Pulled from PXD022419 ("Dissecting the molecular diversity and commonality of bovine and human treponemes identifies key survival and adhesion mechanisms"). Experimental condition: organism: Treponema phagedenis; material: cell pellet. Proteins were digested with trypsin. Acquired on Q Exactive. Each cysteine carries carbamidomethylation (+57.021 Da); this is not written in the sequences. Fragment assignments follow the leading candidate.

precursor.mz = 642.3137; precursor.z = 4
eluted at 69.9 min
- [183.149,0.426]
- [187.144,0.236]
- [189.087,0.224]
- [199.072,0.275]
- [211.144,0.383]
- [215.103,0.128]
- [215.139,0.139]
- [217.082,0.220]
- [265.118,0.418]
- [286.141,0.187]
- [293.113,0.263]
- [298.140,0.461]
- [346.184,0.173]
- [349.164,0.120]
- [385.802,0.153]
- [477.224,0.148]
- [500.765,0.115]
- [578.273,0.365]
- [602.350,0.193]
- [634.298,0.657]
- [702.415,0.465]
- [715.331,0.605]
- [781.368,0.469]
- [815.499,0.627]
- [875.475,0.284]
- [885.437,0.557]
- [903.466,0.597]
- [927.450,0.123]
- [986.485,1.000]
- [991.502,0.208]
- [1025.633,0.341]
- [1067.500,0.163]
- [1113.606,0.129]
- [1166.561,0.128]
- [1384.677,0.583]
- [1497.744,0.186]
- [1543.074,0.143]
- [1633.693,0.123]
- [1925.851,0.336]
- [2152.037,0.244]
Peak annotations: y3+ +GNR = 346.184, y4+ +M = 477.224, y5+ +T = 578.273, y6+ +H = 715.331, y8+ +GI = 885.437, y9+ +T = 986.485, y14+ = 1384.677, y21+ = 2152.037, b2+ +DT = 217.082, y6-H2O++ = 349.164, b2-H2O+ = 199.072, b3-H2O+ = 298.140, a2+ = 189.087, int. VD = 215.103, int. VDA = 286.141
Assignment: DTVVDAIMSHLGGANVTGIHTMGNR
Chance of being right: 0.90
PTMs: none | Formula: C106H176N34O36S2 | Calculated mass: 2565.2428 Da | Bonds covered: 9 of 24 | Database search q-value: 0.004 | Neutral mass: 2565.226 Da | Order taken from the database: D1-T2, D5-L11, G12-V16, G18-I19, G23-R25